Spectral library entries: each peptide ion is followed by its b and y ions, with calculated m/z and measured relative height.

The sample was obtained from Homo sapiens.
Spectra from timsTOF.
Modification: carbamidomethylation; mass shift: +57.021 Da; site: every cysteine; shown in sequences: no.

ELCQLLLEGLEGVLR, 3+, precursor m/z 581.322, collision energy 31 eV
287.171;25% "y5++"
444.293;56% "y4"
531.223;25% "b4"
573.336;44% "y5"
644.307;43% "b5"
686.420;23% "y6"
743.441;100% "y7"
757.391;37% "b6"
872.484;41% "y8"
985.568;14% "y9"

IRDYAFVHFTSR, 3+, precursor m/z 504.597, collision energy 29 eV
324.167;89% "y5++"
363.199;100% "y3"
447.235;91% "y7++"
501.761;93% "b8++"
510.267;62% "y4"
548.283;31% "b4"
575.296;37% "b9++"
619.320;20% "b5"
647.326;50% "y5"
669.336;78% "b11++"
746.394;81% "y6"
766.388;76% "b6"
865.457;31% "b7"
1002.516;47% "b8"
1127.563;28% "y9"

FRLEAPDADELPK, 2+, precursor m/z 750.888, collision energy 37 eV
244.166;73% "y2"
357.250;100% "y3"
486.292;34% "y4"
546.303;79% "b4"
601.319;40% "y5"
617.341;49% "b5"
672.356;51% "y6"
829.420;53% "b7"
884.436;52% "y8"
900.457;34% "b8"
955.473;30% "y9"
1015.484;46% "b9"
1084.516;39% "y10"
1144.527;86% "b10"
1197.600;36% "y11"
1257.611;23% "b11"
1353.701;60% "y12"

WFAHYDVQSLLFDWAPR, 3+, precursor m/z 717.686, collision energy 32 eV
272.172;37% "y2"
343.209;50% "y3"
396.195;100% "y6++"
524.238;60% "b8++"
529.288;37% "y4"
542.251;43% "b4"
567.754;45% "b9++"
624.296;21% "b10++"
644.315;58% "y5"
680.838;37% "b11++"
791.383;72% "y6"
805.404;37% "y13++"
811.886;15% "b13++"
820.341;21% "b6"
904.468;20% "y7"
919.410;19% "b7"
1017.552;16% "y8"
1047.468;23% "b8"
1104.584;29% "y9"
1134.500;10% "b9"
1247.584;24% "b10"
1360.668;19% "b11"

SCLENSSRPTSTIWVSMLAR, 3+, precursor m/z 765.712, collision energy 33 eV
246.156;29% "y2"
248.070;34% "b2"
361.154;38% "b3"
431.734;41% "y7++"
467.706;47% "b8++"
490.197;69% "b4"
490.281;12% "y4"
566.756;41% "b10++"
577.313;100% "y5"
604.240;34% "b5"
660.796;34% "b12++"
676.381;38% "y6"
691.272;22% "b6"
717.338;36% "b13++"
802.932;51% "y14++"
810.378;35% "b14++"
846.448;26% "y15++"
859.912;42% "b15++"
862.460;41% "y7"
903.428;34% "b16++"
903.470;45% "y16++"
934.405;25% "b8"
967.991;44% "y17++"
975.544;37% "y8"
1024.533;42% "y18++"
1076.592;14% "y9"
1163.624;30% "y10"
1219.537;11% "b11"
1320.585;12% "b12"
1433.669;25% "b13"

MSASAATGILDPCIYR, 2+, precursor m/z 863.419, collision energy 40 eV
519.223;36% "b6"
620.271;100% "b7"
677.292;45% "b8"
708.350;29% "y5"
790.376;18% "b9"
823.377;52% "y6"
903.460;24% "b10"
936.461;84% "y7"
1049.545;23% "y8"
1106.566;53% "y9"
1115.540;50% "b12"
1207.614;54% "y10"
1278.651;44% "y11"

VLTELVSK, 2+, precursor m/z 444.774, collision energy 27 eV
234.145;100% "y2"
333.213;57% "y3"
443.250;48% "b4"
446.297;50% "y4"
556.334;85% "b5"
575.340;45% "y5"
655.403;17% "b6"
742.435;40% "b7"
789.472;34% "y7"

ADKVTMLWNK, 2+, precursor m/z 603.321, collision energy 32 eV
315.166;50% "b3"
414.235;59% "b4"
447.235;42% "y3"
515.282;100% "b5"
560.319;45% "y4"
646.323;39% "b6"
691.360;100% "y5"
759.407;42% "b7"
792.407;82% "y6"
891.476;40% "y7"
945.486;46% "b8"
1019.571;38% "y8"

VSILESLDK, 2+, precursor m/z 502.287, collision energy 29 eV
300.192;14% "b3"
375.224;9% "y3"
413.276;11% "b4"
462.256;44% "y4"
591.298;50% "y5"
704.383;100% "y6"
817.467;57% "y7"
904.499;20% "y8"

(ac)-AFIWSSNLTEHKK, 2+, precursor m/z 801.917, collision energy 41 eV
261.123;44% "b2"
374.207;100% "b3"
541.309;3% "y4"
642.357;5% "y5"
755.441;4% "y6"
1229.627;19% "y10"
1328.627;6% "b11"
1342.711;11% "y11"
1456.722;3% "b12"